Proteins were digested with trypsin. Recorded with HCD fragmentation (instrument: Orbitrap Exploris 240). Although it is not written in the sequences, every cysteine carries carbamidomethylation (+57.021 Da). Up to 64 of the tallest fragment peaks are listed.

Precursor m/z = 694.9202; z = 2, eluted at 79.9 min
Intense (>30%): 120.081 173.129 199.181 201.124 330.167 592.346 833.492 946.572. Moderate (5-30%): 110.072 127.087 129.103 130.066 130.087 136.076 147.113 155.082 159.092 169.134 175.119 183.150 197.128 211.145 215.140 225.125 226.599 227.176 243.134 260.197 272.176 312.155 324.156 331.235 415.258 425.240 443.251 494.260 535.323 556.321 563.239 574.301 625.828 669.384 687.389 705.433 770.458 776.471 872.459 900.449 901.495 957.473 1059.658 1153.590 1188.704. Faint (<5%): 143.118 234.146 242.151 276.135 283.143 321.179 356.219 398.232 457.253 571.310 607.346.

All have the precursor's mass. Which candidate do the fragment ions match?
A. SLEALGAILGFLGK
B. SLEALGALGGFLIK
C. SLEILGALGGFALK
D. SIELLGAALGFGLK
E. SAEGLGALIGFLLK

C
b and y ions that find a matching peak: 6 for A, 7 for B, 14 for C, 11 for D and 2 for E.

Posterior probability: 90%
Annotation: y1+ = 147.113; y2+ = 260.197; y3+ = 331.235; y5+ = 535.323; y6+ = 592.346; y7+ = 705.433; y8+ = 776.471; y9+ = 833.492; y10+ = 946.572; y11+ = 1059.658; y12+ = 1188.704; b2+ = 201.124; b3+ = 330.167; b4+ = 443.251; y1-H2O+ = 129.103; y1-NH3+ = 130.087; b3-H2O+ = 312.155; b4-H2O+ = 425.240; a2+ = 173.129; a4+ = 415.258; internal LE-CO = 215.140; internal LE-H2O = 225.125; internal LGA = 242.151; internal LE = 243.134; internal GFA = 276.135; internal LEI = 356.219; imm(F) = 120.081
Likely co-fragmented peptide: IIIPPELGPPVGPSTFFSSK (3+), giving b2+ = 227.176; y2+ = 234.146; y3+ = 321.179; y8+ = 900.449; y9+ = 957.473; y11+ = 1153.590